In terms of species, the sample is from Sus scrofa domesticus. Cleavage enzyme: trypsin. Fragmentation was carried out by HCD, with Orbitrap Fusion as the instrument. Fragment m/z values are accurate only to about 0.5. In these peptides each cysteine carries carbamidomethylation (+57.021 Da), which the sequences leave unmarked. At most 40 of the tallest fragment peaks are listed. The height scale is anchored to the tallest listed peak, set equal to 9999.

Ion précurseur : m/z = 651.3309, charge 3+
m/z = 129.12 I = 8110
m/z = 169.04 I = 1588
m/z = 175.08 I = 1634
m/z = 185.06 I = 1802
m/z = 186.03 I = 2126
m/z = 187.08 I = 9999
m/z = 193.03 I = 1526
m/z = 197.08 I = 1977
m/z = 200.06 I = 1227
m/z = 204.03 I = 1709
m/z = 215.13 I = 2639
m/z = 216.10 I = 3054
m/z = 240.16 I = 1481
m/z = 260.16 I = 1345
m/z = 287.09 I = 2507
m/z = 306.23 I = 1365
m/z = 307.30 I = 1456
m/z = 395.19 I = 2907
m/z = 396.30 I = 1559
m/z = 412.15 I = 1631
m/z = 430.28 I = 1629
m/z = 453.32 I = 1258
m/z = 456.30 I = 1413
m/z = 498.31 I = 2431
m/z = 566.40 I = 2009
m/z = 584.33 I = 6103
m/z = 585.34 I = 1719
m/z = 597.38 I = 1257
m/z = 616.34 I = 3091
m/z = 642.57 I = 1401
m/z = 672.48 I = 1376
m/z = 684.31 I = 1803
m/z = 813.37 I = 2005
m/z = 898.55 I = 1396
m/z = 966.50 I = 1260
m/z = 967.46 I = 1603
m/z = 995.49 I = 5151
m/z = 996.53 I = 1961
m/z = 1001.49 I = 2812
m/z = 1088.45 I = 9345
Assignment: TNAITLGSAQPGQEPGPGEK - 0.90
Chemical formula: C82H134N24O31
Calculated monoisotopic mass: 1950.9647 Da
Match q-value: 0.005
Protein match: Ras-related protein Rab-25 (RAB25, A0A8D1TGJ8)
Protein positions: 187-206
Taxon: Sus scrofa
Precursor neutral mass: 1950.971 Da
Order not shown by the fragments: T1-N2, I4-Q10, G12-E14, P15-G16, P17-K20
Annotated peaks: 129.12 y1-H2O, 216.10 b2, 287.09 b3, 430.28 y4, 498.31 y10++, 566.40 y6-H2O, 584.33 y6, 585.34 y6 isotope, 597.38 b6-NH3, 898.55 y9, 995.49 y10, 996.53 y10 isotope